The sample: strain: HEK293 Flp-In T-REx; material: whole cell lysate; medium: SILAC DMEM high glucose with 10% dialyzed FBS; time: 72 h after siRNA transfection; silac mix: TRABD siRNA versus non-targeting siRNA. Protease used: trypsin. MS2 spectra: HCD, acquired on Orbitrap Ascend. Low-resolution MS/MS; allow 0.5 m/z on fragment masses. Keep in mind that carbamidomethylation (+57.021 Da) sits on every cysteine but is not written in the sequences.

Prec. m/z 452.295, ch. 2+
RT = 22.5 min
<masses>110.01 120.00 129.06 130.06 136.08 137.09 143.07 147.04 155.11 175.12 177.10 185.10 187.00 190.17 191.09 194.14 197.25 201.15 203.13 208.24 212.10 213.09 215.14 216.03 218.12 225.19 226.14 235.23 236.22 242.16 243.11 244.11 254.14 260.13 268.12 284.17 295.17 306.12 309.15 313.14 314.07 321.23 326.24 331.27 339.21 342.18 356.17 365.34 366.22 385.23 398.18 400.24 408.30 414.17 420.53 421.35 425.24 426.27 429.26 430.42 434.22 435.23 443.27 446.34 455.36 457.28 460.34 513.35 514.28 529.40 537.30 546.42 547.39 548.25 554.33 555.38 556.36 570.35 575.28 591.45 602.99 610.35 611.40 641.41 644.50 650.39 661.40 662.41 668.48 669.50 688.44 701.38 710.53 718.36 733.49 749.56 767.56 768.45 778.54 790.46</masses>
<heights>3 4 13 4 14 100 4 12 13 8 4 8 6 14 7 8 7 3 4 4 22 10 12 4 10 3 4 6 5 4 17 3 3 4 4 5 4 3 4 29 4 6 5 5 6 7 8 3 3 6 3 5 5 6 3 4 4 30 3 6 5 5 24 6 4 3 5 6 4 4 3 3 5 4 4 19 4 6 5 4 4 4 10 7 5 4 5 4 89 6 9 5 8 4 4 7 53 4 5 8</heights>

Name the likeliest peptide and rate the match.
1. K(+8.01)VLELTGK(+8.01) - 0.99

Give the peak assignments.
137.09  y1-H2O
155.11  y1
194.14  y2-H2O
208.24  a2
212.10  y2
218.12  b2-H2O
295.17  y3-H2O
313.14  y3
321.23  a3
331.27  b3-H2O
408.30  y4-H2O
426.27  y4
443.27  p-H2O 2+
460.34  b4-H2O
537.30  y5-H2O
555.38  y5
556.36  y5 isotope
591.45  b5
650.39  y6-H2O
668.48  y6
669.50  y6 isotope
767.56  y7
768.45  y7 isotope